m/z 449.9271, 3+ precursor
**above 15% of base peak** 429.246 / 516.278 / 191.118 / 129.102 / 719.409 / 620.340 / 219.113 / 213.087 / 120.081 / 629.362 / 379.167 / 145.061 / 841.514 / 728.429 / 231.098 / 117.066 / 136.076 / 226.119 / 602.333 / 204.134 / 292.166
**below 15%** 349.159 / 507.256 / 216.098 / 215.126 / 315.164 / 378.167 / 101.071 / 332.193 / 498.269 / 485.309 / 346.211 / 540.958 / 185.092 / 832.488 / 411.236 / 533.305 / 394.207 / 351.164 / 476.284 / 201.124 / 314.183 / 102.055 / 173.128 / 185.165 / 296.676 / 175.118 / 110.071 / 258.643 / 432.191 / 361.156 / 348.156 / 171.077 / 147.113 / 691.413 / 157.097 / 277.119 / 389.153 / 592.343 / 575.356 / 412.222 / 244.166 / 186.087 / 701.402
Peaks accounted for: {"immonium Q": 101.071, "a2": 117.066, "y1-H2O": 129.102, "immonium Y": 136.076, "b2": 145.061, "y1": 147.113, "SP-CO internal": 157.097, "IS-CO internal": 173.128, "SP internal": 185.092, "QG internal": 186.087, "IS internal": 201.124, "y2": 204.134, "y4++": 215.126, "b3": 216.098, "PQ internal": 226.119, "y5++": 258.643, "YK internal": 292.166, "y3-H2O": 314.183, "y3-NH3": 315.164, "y3": 332.193, "y4-H2O": 411.236, "y4-NH3": 412.222, "y4": 429.246, "AYKL internal": 476.284, "y9++": 485.309, "y5-H2O": 498.269, "b5": 507.256, "y5": 516.278, "a6": 592.343, "b6-H2O": 602.333, "b6": 620.340, "y6": 629.362, "a7": 691.413, "b7-H2O": 701.402, "b7": 719.409, "y7": 728.429, "b8": 832.488, "y8": 841.514}
Best candidate: SGAYKLVISPQGK
Est. probability: 99%
Monoisotopic mass: 1346.7558 Da
Error: +2.7 ppm
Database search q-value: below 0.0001
Protein match: Hyalurononglucosaminidase (Amuc_0052, B2ULA9)
Location: 70-82
Taxon: Akkermansia muciniphila

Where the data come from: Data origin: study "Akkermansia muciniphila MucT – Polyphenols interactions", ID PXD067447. Source organism: Akkermansia muciniphila ATCC BAA-835. Sample details: strain: MucT (ATCC BAA-835); material: cells; medium: basal medium; treatment: vehicle control; time: 12 h. Peptides were generated by digestion with trypsin. MS/MS on Orbitrap Exploris 480, fragmentation by HCD.